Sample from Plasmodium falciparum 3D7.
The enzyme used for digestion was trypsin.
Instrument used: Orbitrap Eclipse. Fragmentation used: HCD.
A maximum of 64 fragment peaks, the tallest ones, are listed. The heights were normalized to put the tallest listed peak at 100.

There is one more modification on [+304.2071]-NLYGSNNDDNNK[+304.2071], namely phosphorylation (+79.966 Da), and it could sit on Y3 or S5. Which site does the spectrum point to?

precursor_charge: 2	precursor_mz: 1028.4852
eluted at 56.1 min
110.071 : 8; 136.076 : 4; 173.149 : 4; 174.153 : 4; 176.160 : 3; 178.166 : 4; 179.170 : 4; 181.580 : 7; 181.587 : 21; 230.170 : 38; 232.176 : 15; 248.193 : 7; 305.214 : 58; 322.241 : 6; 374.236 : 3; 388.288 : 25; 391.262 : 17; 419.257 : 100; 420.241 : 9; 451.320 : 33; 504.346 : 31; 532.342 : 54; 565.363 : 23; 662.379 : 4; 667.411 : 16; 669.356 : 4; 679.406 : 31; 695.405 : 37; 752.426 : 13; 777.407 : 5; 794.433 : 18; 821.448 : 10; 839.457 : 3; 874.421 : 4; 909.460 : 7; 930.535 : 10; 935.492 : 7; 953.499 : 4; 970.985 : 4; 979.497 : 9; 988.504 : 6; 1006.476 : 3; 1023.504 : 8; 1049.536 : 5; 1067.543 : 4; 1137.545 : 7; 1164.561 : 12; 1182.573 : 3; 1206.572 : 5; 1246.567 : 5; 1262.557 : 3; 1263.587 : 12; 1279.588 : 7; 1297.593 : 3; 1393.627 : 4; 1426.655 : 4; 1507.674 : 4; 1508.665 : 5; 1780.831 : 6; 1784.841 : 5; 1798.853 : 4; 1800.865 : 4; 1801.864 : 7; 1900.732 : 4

The modification resides on S5; written in full, [+304.2071]-NLYGS[+79.9663]NNDDNNK[+304.2071]. Ion evidence (b3+ at 695.405 and b4+ at 752.426) fits S5, not Y3.

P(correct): 99%
Ions assigned: immonium Y 136.076; whole tag 305.214; a1+ 391.262; b1+ 419.257; y1+ 451.320; a2+ 504.346; b2+ 532.342; y2+ 565.363; y3-NH3+ 662.379; a3+ 667.411; y3+ 679.406; b3+ 695.405; b4+ 752.426; y4-NH3+ 777.407; y4+ 794.433; b5-H3PO4+ 821.448; y5+ 909.460; b6-H3PO4+ 935.492; p-H3PO4++ 979.497; y6-NH3+ 1006.476; y6+ 1023.504; b7-H3PO4+ 1049.536; y7+ 1137.545; b8-H3PO4+ 1164.561; y8-H3PO4+ 1206.572; y9-H3PO4+ 1263.587; b9-H3PO4+ 1279.588; b10-H3PO4+ 1393.627; y10-H3PO4+ 1426.655; b11-H3PO4+ 1507.674; b11-H3PO4+ M+1 1508.665